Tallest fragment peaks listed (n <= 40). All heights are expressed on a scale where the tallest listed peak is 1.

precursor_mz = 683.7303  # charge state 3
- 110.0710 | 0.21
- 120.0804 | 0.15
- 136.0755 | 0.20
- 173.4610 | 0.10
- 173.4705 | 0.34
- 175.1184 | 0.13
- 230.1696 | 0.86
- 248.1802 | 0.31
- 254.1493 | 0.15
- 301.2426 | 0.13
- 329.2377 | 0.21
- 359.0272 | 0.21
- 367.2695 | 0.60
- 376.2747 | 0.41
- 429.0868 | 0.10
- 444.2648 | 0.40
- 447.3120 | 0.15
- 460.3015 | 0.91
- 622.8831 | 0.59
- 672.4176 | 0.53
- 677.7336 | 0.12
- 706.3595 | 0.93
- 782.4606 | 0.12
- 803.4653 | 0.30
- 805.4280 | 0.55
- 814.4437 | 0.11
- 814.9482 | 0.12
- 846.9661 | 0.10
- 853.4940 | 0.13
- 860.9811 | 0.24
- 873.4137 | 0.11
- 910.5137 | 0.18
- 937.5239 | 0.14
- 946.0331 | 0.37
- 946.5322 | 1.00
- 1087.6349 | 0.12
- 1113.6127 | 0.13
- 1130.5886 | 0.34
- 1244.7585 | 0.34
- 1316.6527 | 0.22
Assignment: [TMT6plex]-VDFN[Deamidated]VPLDADK[TMT6plex]K[TMT6plex] [0.99]
Mods: a TMT 6/10/11-plex tag on the N-terminus, deamidation on N4, a TMT 6/10/11-plex tag on K11 and a TMT 6/10/11-plex tag on K12
Monoisotopic mass: 2048.1762 Da
Error: -3.5 ppm
Cleavages seen: 7 of 11
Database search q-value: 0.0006
Protein's organism: Chaetomium thermophilum
Observed mass: 2048.169 Da
Order not shown by the fragments: F3-N4, P6-D8, A9-D10
Explained peaks:
* 706.3595 = b4
* 460.3015 = y4++
* 230.1696 = whole tag
* 367.2695 = y2++
* 622.8831 = y7++
* 805.4280 = b5
* 672.4176 = y8++
* 376.2747 = y1
* 444.2648 = b2
* 1130.5886 = b8
* 1244.7585 = y7
* 803.4653 = y10++
* 860.9811 = y11++
* 1316.6527 = b10
* 329.2377 = b1
* 120.0804 = imm. F
* 301.2426 = a1
* 677.7336 = p-H2O+++

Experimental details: The sample under study is from Thermochaetoides thermophila. Sample details: strain: CGMCC 3.17990; material: mycelium; medium: CCM medium; time: 3 days growth; temperature: 30, 50 and 55 °C mixed in one TMT set; fraction: 15. Proteins were subjected to digestion with trypsin. Which instrument and fragmentation? Q Exactive Plus and HCD.